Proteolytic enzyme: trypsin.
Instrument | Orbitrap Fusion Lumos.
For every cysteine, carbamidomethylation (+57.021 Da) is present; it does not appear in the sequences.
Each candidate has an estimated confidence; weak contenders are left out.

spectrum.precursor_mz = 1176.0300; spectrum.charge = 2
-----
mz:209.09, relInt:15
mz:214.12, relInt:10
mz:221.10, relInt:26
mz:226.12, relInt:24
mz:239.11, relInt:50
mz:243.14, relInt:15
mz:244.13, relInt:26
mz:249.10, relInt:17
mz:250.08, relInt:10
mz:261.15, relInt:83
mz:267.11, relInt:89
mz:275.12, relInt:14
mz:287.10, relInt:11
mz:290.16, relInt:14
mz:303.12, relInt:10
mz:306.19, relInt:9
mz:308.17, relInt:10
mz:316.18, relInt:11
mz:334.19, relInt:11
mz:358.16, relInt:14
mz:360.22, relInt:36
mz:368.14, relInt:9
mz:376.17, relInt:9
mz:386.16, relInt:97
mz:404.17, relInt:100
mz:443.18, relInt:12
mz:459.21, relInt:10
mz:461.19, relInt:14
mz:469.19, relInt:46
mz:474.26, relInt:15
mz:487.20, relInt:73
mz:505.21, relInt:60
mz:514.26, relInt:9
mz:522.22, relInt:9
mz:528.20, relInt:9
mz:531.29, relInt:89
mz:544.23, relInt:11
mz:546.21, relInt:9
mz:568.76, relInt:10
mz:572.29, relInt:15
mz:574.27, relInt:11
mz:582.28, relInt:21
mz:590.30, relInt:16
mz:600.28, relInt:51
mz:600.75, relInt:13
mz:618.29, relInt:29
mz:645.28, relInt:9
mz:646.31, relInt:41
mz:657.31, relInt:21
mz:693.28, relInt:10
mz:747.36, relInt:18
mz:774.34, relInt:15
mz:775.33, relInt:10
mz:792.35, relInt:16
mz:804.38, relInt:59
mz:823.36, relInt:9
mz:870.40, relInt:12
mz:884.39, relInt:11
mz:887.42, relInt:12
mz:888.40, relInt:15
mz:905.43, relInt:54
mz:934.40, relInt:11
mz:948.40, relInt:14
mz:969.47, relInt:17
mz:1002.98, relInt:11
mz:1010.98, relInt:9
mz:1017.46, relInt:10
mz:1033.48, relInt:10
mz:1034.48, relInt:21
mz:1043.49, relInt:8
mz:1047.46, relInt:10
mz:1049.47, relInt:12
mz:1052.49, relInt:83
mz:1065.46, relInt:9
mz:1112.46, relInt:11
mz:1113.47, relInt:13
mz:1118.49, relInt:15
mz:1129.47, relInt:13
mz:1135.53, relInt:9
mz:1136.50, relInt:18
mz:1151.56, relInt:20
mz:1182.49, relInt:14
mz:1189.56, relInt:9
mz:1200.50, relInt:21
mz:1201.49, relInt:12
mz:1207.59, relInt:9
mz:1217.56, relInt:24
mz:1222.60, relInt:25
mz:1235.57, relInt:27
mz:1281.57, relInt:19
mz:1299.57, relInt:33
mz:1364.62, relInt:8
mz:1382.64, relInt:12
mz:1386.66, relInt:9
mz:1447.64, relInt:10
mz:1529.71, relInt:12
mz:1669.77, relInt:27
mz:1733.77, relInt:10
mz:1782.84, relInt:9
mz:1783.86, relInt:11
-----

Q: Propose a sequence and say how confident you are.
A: EHHTIGM(ox)GSYAVFTGTDGNVNK (0.99)

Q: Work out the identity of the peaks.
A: 404.17 = b3 | 386.16 = b3-H2O | 531.29 = y5 | 267.11 = b2 | 261.15 = y2 | 1052.49 = y10 | 487.20 = b4-H2O | 505.21 = b4 | 804.38 = y8 | 905.43 = y9 | 600.28 = b5-H2O | 239.11 = a2 | 646.31 = y6 | 360.22 = y3 | 1299.57 = b12 | 618.29 = b5 | 1235.57 = b12-CH4SO | 1669.77 = y17-CH4SO | 244.13 = y2-NH3 | 1222.60 = y12 | 1034.48 = y10-H2O | 1200.50 = b11 | 657.31 = b6-H2O | 1151.56 = y11 | 1281.57 = b12-H2O | 1136.50 = b11-CH4SO | 747.36 = y7 | 249.10 = b2-H2O | 590.30 = a5 | 474.26 = y4 | 243.14 = y2-H2O | 888.40 = y9-NH3 | 774.34 = b14(2+) | 948.40 = b9-H2O | 1182.49 = b11-H2O | 275.12 = int(HH) | 1129.47 = b10 | 600.75 = b11(2+) | 1529.71 = y15 | 1382.64 = b13-CH4SO | 887.42 = y9-H2O | 287.10 = int(DGN) | 1733.77 = y17 | 214.12 = int(NV) | 1065.46 = b10-CH4SO | 514.26 = y5-NH3 | 376.17 = a3

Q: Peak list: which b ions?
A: b2, b3, b4, b5, b10, b11, b12 and b14.

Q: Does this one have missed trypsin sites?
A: No missed sites.

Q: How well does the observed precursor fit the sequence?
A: Using the theoretical m/z of 1176.0397, one obtains an error of -8.2 ppm.

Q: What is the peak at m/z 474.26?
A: m/z 474.26 = y4; the last 4 residues (NVNK), charge 1+.